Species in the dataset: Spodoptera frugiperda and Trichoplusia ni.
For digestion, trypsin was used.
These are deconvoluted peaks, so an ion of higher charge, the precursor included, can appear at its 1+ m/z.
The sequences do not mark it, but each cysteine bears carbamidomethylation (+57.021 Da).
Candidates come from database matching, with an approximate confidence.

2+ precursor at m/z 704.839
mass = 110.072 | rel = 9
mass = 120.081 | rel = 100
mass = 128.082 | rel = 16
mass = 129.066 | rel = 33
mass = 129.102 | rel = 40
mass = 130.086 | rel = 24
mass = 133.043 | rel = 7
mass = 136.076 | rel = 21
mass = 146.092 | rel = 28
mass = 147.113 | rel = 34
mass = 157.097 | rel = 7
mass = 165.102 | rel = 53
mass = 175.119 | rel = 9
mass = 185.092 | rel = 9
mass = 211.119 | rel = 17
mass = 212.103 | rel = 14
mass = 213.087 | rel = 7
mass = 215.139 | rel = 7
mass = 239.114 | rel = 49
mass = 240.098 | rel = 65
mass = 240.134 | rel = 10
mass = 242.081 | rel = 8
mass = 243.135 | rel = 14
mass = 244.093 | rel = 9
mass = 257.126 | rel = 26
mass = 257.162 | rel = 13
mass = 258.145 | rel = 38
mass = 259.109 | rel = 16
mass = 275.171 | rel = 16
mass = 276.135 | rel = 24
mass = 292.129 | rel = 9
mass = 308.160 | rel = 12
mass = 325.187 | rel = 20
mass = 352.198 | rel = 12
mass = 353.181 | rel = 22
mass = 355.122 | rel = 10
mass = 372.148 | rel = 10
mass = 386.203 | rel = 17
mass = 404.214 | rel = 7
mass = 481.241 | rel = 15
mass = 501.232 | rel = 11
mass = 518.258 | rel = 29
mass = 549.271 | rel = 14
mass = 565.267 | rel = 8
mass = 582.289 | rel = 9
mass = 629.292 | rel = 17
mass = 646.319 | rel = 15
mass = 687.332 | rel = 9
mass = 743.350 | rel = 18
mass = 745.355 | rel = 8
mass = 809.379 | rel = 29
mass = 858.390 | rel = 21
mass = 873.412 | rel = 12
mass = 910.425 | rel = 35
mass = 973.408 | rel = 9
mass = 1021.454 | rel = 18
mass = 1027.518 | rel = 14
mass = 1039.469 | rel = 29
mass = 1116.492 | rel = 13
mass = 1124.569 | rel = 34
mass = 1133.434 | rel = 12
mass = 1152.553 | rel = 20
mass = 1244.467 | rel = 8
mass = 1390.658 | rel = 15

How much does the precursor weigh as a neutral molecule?
Computed: 1407.663 Da. Method: (m/z − 1.00728) × 2.

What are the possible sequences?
{"QQIETYQNEQK": "very high, 99%"}

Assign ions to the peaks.
y1-18: 129.102
y1-17: 130.086
immonium Y: 136.076
y1: 147.113
int. IE-28: 215.139
b2-18: 239.114
b2-17: 240.098
int. IE: 243.135
int. NE: 244.093
b2: 257.126
y2-18: 257.162
y2-17: 258.145
y2: 275.171
int. YQ: 292.129
b3-18: 352.198
b3-17: 353.181
int. QNE: 372.148
y3-18: 386.203
y3: 404.214
b4-18: 481.241
y4-17: 501.232
y4: 518.258
b5-18: 582.289
y5-17: 629.292
y5: 646.319
b6-18: 745.355
y6: 809.379
b7-18: 873.412
y7: 910.425
y8-18: 1021.454
y8: 1039.469
b9-18: 1116.492
y9: 1152.553

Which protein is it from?
SFRICE_009133 (SFRICE_009133, A0A2H1VT68, Spodoptera frugiperda), residues 756 to 766 (shared; other genes: 1).

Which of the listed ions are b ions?
b2.

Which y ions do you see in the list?
y1, y2, y3, y4, y5, y6, y7, y8 and y9.